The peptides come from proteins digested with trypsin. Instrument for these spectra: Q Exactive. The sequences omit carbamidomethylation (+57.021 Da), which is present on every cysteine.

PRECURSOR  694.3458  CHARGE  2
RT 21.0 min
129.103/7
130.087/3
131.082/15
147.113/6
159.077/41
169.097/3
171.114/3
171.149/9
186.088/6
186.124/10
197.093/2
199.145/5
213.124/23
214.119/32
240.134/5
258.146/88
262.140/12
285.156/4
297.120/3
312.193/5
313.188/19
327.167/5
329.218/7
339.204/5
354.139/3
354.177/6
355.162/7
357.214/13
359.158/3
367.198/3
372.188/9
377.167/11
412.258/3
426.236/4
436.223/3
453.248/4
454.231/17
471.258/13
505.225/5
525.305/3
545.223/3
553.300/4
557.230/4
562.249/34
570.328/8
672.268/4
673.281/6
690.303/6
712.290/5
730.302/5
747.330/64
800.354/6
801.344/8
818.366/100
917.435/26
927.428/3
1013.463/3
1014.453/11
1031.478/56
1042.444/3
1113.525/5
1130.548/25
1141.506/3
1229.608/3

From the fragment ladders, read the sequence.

With a charge of 2+, the precursor at m/z 694.3458 amounts to 1386.677 Da as a neutral molecule.

Reading from the C-terminal end, the y series starts at water plus a proton (19.018):
y1 147.113: +128.095 = K
y2 262.140: +115.027 = D
y3 377.167: +115.027 = D
y4 505.225: +128.058 = Q
y5 562.249: +57.024 = G
y6 690.303: +128.054 = Q
y7 747.330: +57.027 = G
y8 818.366: +71.036 = A
y9 917.435: +99.069 = V
y10 1031.478: +114.043 = N
y11 1130.548: +99.070 = V
y12 1229.608: +99.060 = V
Last y ion to whole peptide (MH+): 158.08 = tentatively A + S, or G + T, order unknown

b ions read from the N-terminal end; the starting point is a proton (1.007):
b2 159.077: +158.070 = tentatively A + S, or G + T, order unknown
b3 258.146: +99.069 = V
b4 357.214: +99.068 = V
b5 471.258: +114.044 = N
b6 570.328: +99.070 = V

Result: [158.070]VVNVAGQGQDDK, incomplete where a mass is shown.

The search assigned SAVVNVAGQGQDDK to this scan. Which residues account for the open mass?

SA weighs 158.069, for the gap of 158.070.
The whole peptide comes to 1386.674 Da, against 1386.677 measured.

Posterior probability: 0.99
Ions assigned: 129.10 (y1-H2O), 130.09 (y1-NH3), 131.08 (a2), 147.11 (y1), 159.08 (b2), 171.11 (int AV), 171.15 (int VV-CO), 186.09 (int GQ), 186.12 (int VN-CO), 199.15 (int VV), 214.12 (int VN), 240.13 (b3-H2O), 258.15 (b3), 262.14 (y2), 285.16 (int NVA), 313.19 (int VVN), 329.22 (a4), 339.20 (b4-H2O), 357.21 (b4), 359.16 (y3-H2O), 377.17 (y3), 412.26 (int VVNV), 453.25 (b5-H2O), 454.23 (b5-NH3), 471.26 (b5), 505.23 (y4), 545.22 (y5-NH3), 553.30 (b6-NH3), 562.25 (y5), 570.33 (b6), 673.28 (y6-NH3), 690.30 (y6), 730.30 (y7-NH3), 747.33 (y7), 800.35 (y8-H2O), 801.34 (y8-NH3), 818.37 (y8), 917.44 (y9), 1013.46 (y10-H2O), 1014.45 (y10-NH3), 1031.48 (y10), 1113.53 (y11-NH3), 1130.55 (y11), 1229.61 (y12)